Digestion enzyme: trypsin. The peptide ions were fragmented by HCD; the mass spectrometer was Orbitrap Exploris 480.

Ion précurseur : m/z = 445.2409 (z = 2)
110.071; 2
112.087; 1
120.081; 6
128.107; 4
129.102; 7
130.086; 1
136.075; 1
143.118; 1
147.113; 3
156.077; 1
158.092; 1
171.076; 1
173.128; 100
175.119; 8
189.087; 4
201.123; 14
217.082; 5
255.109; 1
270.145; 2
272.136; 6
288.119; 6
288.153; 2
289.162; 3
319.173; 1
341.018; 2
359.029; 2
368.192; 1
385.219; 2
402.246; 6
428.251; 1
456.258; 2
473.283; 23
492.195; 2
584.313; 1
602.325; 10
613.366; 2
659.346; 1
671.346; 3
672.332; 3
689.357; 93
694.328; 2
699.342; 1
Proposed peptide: SISEALNR, 99%
Mods: none
Mass error: +0.8 ppm
Backbone bonds with an ion: 6 of 7
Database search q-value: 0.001
Precursor neutral mass: 888.467 Da
Stretches of unproven order: S1-I2
Ions assigned:
173.128	a2
689.357	y6
473.283	y4
201.123	b2
602.325	y5
175.119	y1
288.119	internal SEA
402.246	y3
272.136	y2-NH3
217.082	internal SE
189.087	internal SE-CO
672.332	y6-NH3
289.162	y2
671.346	y6-H2O
385.219	y3-NH3
270.145	b3-H2O
456.258	y4-NH3
288.153	b3
158.092	y1-NH3
584.313	y5-H2O
112.087	immonium R-NH3